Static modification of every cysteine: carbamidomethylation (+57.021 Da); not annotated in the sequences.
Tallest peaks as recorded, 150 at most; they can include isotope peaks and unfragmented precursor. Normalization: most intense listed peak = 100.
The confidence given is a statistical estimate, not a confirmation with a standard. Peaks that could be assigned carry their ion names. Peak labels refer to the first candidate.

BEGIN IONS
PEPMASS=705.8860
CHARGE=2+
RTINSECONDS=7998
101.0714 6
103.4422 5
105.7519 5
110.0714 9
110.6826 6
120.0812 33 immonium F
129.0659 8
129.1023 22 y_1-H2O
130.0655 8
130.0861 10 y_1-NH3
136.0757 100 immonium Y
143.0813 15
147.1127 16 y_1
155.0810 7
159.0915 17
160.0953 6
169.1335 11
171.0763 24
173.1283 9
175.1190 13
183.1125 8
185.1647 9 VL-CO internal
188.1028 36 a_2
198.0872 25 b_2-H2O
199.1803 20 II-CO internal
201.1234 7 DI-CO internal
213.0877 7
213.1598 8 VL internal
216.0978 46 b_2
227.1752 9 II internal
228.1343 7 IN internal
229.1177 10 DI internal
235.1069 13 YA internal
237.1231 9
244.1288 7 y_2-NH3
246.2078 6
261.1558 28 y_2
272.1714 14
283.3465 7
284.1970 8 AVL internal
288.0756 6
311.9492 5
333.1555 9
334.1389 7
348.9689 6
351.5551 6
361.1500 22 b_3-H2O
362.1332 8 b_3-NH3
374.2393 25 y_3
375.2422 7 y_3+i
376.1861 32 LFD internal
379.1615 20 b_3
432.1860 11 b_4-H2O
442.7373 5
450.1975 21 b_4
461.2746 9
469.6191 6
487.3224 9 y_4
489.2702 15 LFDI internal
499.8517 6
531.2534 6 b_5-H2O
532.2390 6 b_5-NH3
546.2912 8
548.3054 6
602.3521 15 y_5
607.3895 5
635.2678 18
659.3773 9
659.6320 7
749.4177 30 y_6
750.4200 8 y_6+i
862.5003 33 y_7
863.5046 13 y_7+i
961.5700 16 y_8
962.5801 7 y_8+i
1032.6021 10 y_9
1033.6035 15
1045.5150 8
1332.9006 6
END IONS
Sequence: NTYAVLFDIINK
Confidence: 99%
Modifications: none
Molecular formula: C66H103N15O19
Monoisotopic mass: 1409.7555 Da
Intensity explained: 68%
Protein match: Proteasome activator complex subunit 1 (psme1, A0A8C4DS45)
Position in protein: 224-235
Species: Dicentrarchus labrax
Measured neutral mass: 1409.757 Da
Order not fixed by the main ion series: N1-T2

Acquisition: This one is from Dicentrarchus labrax. Conditions of this sample: material: liver; time: 85 days of feeding. Cleavage enzyme: trypsin. Acquisition instrument: Q Exactive.